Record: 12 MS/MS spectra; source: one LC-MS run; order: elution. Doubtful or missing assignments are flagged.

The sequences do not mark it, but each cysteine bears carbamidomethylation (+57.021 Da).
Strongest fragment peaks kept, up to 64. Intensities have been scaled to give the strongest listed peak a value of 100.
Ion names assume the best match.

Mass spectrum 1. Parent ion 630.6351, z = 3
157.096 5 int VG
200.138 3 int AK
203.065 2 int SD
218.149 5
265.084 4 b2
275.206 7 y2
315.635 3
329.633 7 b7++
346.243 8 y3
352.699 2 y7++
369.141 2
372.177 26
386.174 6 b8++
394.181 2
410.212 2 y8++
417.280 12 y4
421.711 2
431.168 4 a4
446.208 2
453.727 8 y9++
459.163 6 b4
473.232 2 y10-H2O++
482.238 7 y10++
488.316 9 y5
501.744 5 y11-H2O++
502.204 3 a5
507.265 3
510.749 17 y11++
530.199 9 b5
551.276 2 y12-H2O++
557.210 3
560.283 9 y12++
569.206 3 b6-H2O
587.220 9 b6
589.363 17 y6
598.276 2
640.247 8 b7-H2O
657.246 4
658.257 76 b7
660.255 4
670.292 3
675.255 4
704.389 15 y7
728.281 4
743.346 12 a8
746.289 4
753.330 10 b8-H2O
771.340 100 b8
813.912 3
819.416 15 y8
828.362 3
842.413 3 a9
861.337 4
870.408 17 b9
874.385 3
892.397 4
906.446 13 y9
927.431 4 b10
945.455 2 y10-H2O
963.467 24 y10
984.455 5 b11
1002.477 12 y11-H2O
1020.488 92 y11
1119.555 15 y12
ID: TM[Dioxidation]GHAGAIVGGSDDTAAAKK, 0.90
Formula: C76H128N24O30S
Species: Flavobacterium johnsoniae

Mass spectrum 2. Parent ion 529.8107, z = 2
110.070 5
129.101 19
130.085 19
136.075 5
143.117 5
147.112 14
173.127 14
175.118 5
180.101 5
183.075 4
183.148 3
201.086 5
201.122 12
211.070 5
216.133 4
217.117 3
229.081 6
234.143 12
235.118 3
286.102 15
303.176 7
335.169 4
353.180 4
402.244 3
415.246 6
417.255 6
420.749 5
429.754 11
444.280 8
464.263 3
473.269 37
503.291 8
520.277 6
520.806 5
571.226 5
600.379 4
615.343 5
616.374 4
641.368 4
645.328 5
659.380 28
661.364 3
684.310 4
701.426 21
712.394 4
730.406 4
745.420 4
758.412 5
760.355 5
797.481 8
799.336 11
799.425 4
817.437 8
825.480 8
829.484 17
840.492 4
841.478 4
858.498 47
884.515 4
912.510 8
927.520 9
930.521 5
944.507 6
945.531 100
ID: unassigned

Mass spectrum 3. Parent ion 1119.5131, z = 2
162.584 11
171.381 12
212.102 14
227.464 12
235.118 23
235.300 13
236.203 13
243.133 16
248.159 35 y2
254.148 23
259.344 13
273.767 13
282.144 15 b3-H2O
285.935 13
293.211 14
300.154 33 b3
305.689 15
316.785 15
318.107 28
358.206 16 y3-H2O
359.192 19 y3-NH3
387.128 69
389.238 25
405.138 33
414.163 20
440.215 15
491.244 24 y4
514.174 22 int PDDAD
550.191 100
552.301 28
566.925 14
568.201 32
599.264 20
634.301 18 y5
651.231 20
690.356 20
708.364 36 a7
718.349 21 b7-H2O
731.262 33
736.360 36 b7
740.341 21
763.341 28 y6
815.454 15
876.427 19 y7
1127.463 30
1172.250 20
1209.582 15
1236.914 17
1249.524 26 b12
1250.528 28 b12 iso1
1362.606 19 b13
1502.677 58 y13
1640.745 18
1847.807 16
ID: EGIEGIHPDDADLLEE[Methyl]DQTK, 0.40

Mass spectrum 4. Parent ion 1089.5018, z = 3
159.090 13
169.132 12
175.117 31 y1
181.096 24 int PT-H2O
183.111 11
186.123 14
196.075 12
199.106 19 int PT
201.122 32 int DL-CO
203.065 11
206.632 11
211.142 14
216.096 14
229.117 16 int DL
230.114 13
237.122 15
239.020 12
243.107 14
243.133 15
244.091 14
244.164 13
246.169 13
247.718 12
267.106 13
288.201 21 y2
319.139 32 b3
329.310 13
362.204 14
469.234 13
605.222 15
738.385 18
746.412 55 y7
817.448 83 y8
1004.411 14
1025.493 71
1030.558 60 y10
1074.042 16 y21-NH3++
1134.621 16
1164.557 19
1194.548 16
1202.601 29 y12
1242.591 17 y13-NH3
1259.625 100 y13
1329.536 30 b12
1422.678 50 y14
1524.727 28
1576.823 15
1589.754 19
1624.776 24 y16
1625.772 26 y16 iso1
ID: FGNVGSYNM[Oxidation]DLDPTLTTYGGDNVASNSGILR as its M+2 isotope, 0.90
Formula: C139H214N38O51S
Species: Flavobacterium johnsoniae

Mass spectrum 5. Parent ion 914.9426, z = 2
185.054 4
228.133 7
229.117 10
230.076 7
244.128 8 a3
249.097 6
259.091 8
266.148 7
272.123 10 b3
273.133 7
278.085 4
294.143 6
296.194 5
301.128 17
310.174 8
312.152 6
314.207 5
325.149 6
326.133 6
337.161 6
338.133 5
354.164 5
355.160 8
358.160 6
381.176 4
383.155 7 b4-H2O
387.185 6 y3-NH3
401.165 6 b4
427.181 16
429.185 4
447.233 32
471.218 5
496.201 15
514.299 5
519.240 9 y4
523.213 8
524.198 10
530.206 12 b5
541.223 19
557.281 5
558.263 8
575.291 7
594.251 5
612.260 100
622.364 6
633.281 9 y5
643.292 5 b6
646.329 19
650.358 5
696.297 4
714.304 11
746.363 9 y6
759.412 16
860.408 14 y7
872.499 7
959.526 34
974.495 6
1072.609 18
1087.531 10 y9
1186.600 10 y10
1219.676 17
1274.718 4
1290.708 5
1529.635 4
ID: N[Deamidated]GVEEIVNINLNDQEK, 0.98
Formula: C76H125N21O31
Species: Flavobacterium johnsoniae

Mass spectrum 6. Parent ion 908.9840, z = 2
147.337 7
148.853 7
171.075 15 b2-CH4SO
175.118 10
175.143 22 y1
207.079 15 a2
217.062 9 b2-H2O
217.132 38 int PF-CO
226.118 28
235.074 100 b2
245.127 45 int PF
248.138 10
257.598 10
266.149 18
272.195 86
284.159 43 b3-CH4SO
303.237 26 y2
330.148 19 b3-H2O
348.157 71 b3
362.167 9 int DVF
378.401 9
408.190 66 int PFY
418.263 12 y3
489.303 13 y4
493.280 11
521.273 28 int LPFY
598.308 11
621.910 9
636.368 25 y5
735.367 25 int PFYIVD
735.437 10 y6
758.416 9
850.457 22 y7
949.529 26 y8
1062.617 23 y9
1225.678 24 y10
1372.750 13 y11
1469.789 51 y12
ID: M[Oxidation]SLPFYIVDVFADKK[Dimethyl], 0.60; M[Oxidation]SLPFYIVDVFADK[Dimethyl]K, 0.30
The site of the modification is ambiguous.
Species: Flavobacterium johnsoniae

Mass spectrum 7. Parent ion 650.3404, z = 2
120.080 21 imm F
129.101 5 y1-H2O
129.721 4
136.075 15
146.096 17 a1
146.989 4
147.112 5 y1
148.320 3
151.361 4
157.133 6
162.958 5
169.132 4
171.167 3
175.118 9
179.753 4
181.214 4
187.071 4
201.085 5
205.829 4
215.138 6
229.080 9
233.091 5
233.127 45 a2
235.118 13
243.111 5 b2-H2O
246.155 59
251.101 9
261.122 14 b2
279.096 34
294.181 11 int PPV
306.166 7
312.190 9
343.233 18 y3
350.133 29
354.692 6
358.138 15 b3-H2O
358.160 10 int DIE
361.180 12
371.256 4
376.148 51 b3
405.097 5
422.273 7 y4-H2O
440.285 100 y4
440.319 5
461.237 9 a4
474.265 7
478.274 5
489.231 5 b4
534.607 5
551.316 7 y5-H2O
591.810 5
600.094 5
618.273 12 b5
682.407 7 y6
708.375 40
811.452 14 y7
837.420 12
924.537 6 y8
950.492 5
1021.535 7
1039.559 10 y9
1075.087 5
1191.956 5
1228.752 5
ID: [Delta:H(2)C(2)]-FSDIELEPPVK, 0.85
Species: Flavobacterium johnsoniae

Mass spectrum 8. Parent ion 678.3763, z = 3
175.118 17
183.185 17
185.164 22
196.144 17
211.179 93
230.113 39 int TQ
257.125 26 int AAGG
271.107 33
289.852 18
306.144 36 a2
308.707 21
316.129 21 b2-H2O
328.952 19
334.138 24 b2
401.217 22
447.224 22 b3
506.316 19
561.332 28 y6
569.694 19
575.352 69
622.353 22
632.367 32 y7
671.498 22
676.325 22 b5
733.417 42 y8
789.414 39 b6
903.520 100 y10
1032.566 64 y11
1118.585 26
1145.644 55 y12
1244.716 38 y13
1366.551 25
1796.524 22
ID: [Acetyl]-QYLTQIVIEGITAAGGTKK, 0.90
Formula: C91H153N23O29
Species: Flavobacterium johnsoniae

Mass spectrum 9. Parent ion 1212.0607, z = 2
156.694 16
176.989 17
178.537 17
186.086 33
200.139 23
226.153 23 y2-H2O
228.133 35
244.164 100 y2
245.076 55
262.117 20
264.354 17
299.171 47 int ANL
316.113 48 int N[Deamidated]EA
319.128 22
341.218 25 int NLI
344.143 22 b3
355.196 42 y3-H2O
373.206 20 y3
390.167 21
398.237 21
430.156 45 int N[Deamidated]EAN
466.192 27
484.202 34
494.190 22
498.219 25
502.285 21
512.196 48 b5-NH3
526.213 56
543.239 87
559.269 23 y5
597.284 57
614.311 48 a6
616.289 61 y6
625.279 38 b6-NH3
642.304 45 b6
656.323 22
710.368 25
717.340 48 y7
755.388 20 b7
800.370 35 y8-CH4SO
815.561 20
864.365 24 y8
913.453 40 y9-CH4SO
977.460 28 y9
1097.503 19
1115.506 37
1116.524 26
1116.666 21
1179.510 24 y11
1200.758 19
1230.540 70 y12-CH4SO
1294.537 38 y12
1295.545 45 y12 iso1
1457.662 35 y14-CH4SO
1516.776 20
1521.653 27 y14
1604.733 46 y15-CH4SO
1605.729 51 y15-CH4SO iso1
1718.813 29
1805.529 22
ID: VN[Deamidated]EANLIFNIDSDLM[Oxidation]TGADEPK, 0.95
Formula: C103H163N25O40S
Species: Flavobacterium johnsoniae

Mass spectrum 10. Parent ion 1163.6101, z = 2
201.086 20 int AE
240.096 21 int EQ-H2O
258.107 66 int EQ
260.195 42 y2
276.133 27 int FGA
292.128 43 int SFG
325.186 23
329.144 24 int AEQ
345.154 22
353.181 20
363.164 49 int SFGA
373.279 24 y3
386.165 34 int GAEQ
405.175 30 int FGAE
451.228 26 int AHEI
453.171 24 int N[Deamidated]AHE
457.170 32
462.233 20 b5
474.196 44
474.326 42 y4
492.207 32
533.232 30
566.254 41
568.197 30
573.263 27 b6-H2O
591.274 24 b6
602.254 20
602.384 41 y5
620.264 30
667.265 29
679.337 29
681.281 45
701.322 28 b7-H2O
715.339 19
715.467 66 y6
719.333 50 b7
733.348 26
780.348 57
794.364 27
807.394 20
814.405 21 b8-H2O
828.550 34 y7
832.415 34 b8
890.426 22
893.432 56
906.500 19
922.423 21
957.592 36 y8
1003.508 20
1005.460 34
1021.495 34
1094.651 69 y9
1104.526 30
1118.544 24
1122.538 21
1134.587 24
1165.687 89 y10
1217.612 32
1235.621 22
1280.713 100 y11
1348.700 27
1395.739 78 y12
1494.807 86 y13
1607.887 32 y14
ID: VSFGAEQIVDN[Deamidated]AHEIIQTLIK, 0.99
Formula: C104H168N26O34
Species: Flavobacterium johnsoniae

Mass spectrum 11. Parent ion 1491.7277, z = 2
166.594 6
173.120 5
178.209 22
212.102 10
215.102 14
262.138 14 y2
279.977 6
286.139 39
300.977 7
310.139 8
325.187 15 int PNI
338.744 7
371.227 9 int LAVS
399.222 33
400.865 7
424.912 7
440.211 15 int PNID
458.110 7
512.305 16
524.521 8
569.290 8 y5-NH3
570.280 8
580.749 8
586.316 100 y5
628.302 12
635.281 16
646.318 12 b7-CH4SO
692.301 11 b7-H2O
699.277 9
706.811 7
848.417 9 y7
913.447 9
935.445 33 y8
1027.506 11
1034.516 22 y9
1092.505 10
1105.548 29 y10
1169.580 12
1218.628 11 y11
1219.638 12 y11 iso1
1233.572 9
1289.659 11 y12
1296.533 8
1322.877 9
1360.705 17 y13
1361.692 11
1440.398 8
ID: LGTSFGM[Oxidation]PTELETEIAALAVSM[Dioxidation]VPNIDK, 0.40

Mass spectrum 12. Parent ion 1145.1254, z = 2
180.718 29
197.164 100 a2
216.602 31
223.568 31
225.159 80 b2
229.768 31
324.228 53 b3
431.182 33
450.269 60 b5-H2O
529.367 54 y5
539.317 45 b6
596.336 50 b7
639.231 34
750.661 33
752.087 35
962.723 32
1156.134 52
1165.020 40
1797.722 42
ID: [Delta:H(2)C(2)]-VVVSGAGSAAIACTDLYVLLGVK, 0.40

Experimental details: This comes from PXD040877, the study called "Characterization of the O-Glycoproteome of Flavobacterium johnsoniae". The sample was taken from Flavobacterium johnsoniae UW101. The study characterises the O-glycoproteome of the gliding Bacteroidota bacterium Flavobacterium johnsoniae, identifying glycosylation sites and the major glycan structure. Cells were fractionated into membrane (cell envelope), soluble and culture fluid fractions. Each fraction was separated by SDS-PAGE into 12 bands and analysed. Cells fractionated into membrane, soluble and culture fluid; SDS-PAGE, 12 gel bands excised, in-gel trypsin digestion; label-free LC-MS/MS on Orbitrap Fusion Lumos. Conditions of this sample: strain: UW101; material: soluble fraction; extract: SDS-PAGE gel bands, trypsin digest. Proteolytic enzyme: trypsin. Spectra from Orbitrap Fusion Lumos.